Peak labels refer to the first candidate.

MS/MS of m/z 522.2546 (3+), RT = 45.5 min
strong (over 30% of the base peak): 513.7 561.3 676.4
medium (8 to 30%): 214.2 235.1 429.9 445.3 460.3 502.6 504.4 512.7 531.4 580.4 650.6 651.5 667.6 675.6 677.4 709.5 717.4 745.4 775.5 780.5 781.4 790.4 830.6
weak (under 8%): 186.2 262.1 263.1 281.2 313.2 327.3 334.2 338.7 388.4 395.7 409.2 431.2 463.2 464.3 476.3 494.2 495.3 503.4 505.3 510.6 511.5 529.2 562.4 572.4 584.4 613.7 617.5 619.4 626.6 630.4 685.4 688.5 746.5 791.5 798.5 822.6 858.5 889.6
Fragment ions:
* 561.3 = y5
* 281.2 = y5^2
* 775.5 = y7
* 388.4 = y7^2
* 214.2 = b2
* 313.2 = b3
* 529.2 = b5
* 790.4 = b7
* 395.7 = b7^2
* 667.6 = y12-18^2
* 186.2 = a2
* 445.3 = y8^2 or b8^2
* 676.4 = y6 or b6
* 562.4 = y5 13C
* 791.5 = b7 13C
Best hit: NVVSEFNVDPTESK
Reliability: near certain
Modifications: none
Chemical formula: C67H105N17O26
Precursor mass error: +0.2 ppm
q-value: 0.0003
Observed mass: 1563.742 Da
Order not shown by the fragments: N1-V2, S4-E5, F6-N7, V8-D9, P10-K14

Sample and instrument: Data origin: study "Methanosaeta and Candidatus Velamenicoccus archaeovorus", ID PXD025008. Conditions of this sample: run type: fraction series; organism: Methanosaeta and Candidatus Velamenicoccus archaeovorus (enrichment culture); material: cells; medium: methanogenic medium with limonene as carbon source; fraction: gel slice 10. Peptides were produced with trypsin as the protease. Tandem mass spectra were obtained on LTQ Orbitrap Velos by means of CID fragmentation. The fragment scans are low resolution (about ±0.5 m/z).